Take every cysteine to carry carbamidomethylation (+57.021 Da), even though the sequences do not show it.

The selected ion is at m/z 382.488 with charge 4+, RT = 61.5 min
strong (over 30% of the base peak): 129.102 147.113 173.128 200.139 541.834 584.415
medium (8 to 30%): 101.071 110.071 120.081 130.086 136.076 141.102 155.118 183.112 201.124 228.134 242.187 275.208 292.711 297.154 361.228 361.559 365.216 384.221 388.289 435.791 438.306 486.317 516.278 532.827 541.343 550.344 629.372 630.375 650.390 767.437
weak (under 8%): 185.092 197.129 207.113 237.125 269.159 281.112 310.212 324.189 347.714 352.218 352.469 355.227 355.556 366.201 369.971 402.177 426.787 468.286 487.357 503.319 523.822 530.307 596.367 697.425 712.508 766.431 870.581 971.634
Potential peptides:
* NLSLQTGTKPVLKK 99%
Calculated monoisotopic mass: 1525.9192 Da
Matched intensity: 52%
Cleavages seen: 10 of 13
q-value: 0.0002
Peak annotations: Q immonium at 101.071, y1-H2O at 129.102, y1-NH3 at 130.086, y1 at 147.113, a2 at 200.139, b2 at 228.134, y2 at 275.208, y5 2+ at 292.711, b3-H2O at 297.154, internal-PVL at 310.212, y3 at 388.289, y8-H2O 2+ at 426.787, y8 2+ at 435.791, internal-KPVL at 438.306, y9 2+ at 486.317, y4 at 487.357, y10-H2O 2+ at 541.343, y10-NH3 2+ at 541.834, y10 2+ at 550.344, y5 at 584.415, y6 at 712.508, y8 at 870.581, y9 at 971.634

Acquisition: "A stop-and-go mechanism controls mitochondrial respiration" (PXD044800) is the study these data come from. The sample under study is from Saccharomyces cerevisiae. Sample conditions: material: mitochondria. Proteins were proteolysed with trypsin. Measured on Orbitrap Exploris 480.